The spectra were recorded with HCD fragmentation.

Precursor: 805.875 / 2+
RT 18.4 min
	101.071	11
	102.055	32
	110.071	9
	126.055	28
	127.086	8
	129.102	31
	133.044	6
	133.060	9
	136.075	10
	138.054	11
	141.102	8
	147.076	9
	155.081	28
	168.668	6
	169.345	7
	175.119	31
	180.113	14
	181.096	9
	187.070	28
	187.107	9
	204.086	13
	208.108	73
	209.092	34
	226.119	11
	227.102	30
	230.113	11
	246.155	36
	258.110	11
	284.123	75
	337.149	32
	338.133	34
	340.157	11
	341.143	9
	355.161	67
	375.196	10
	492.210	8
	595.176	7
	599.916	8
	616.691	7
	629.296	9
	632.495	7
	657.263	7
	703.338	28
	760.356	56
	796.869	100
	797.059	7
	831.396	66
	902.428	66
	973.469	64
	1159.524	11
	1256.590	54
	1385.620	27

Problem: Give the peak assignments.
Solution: a(1) at 101.071, immonium E at 102.055, internal-PG-28 at 127.086, internal-PG at 155.081, y(1) at 175.119, internal-GE at 187.070, b(2)-18 at 208.108, b(2)-17 at 209.092, b(2) at 226.119, internal-PE at 227.102, y(2) at 246.155, internal-GEA at 258.110, internal-EPG at 284.123, b(3)-18 at 337.149, b(3)-17 at 338.133, b(3) at 355.161, y(3) at 375.196, b(5)-17 at 492.210, y(6)-17 at 629.296, y(7) at 703.338, y(8) at 760.356, p-18(2+) at 796.869, y(9) at 831.396, y(10) at 902.428, y(11) at 973.469, y(13) at 1159.524, y(14) at 1256.590, y(15) at 1385.620

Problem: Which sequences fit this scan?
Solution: QPEPGEAAAGGAAEEAR
Conf.: 99%
Not ruled out: none close

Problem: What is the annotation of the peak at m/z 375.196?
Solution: The ion at m/z 375.196 is y(3), corresponding to the last 3 residues (EAR), charge 1+.

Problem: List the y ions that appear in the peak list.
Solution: y1, y2, y3, y7, y8, y9, y10, y11, y13, y14 and y15.

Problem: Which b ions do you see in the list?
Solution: b2 and b3.

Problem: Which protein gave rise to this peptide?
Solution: Golgi resident protein GCP60 (ACBD3, Q9H3P7), residues 57 to 73.